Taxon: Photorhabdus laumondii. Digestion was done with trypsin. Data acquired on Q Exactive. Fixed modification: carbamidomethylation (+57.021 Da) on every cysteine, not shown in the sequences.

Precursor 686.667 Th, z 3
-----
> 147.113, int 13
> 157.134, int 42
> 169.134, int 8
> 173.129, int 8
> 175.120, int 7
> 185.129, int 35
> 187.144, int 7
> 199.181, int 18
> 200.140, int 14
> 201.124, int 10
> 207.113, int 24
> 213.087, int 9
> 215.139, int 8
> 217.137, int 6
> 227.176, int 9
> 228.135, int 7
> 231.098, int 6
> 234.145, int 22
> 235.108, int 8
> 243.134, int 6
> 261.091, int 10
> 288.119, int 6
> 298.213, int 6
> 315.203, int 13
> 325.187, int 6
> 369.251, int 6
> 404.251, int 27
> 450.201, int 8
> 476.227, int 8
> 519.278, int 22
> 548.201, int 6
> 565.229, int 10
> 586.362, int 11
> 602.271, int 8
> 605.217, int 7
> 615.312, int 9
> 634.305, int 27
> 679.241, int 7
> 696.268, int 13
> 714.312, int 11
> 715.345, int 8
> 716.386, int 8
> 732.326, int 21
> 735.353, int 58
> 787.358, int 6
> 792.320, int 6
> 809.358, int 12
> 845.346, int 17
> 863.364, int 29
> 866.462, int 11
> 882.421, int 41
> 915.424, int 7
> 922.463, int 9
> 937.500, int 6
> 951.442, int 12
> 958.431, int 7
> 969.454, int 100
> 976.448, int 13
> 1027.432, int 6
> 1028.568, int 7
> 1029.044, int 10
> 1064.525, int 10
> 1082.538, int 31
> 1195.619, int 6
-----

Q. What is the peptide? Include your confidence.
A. ALMETEGMIISFTDDGISK (0.99)

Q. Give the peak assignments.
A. y1 (147.113) | a2 (157.134) | internal-IS-CO (173.129) | b2 (185.129) | internal-II-CO (199.181) | internal-IS (201.124) | internal-SF-CO (207.113) | internal-ET-H2O (213.087) | internal-II (227.176) | internal-ET (231.098) | y2 (234.145) | internal-SF (235.108) | internal-ME (261.091) | internal-TEG (288.119) | y4 (404.251) | y9-H2O++ (476.227) | y5 (519.278) | y6 (634.305) | b7-H2O (714.312) | b7 (732.326) | y7 (735.353) | b8-H2O (845.346) | b8 (863.364) | y8 (882.421) | y9-H2O (951.442) | b9-H2O (958.431) | y9 (969.454) | b9 (976.448) | y10-H2O (1064.525) | y10 (1082.538) | y11 (1195.619)

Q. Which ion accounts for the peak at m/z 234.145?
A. The annotation at m/z 234.145 is y2, which stands for the last 2 residues (SK), charge 1+.

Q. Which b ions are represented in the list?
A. b2, b7, b8 and b9.

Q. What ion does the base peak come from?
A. m/z 969.454 is labelled y9, which refers to the last 9 residues (SFTDDGISK), charge 1+.

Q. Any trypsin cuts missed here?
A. Missed cleavages: none.